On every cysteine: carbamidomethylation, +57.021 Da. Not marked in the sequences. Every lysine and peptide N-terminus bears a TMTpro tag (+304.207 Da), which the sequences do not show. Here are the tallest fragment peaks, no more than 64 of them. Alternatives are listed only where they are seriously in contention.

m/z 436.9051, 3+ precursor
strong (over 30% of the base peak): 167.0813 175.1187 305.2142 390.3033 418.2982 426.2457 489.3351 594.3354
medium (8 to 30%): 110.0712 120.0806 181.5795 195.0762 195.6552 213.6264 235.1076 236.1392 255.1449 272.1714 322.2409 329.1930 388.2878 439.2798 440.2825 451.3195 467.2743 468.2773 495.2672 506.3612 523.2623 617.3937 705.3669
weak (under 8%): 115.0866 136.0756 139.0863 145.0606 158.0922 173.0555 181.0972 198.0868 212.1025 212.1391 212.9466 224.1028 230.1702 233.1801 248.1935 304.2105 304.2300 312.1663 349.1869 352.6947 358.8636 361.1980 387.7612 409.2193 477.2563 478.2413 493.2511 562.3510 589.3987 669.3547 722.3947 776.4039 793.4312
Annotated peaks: y1 175.1187, y2 272.1714, y3 329.1930, y4 426.2457, y4++ 213.6264, b1 418.2982, b2 489.3351, b3 617.3937, y1-NH3 158.0922, y2-NH3 255.1449, y3-NH3 312.1663, y4-NH3 409.2193, y5-H3PO4 495.2672, y6-H3PO4 594.3354, y7-H3PO4 722.3947, y8-H3PO4 793.4312, a1 390.3033, a3 589.3987, cleaved tag 305.2142
Potential peptides: {"IAQVS[Phospho]PGPR": "99%"}
Precursor mass error: +0.9 ppm
Protein match: Inner centromere protein (INCENP, Q9NQS7)
Residues: 259-267
Residues the ladder does not order: V4-S5

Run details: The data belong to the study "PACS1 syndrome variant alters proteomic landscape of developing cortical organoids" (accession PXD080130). Sampled organism(s): Homo sapiens. Sample conditions: material: cortical organoids. Proteins were digested with trypsin. Mass spectrometer Orbitrap Fusion Lumos, fragmentation HCD.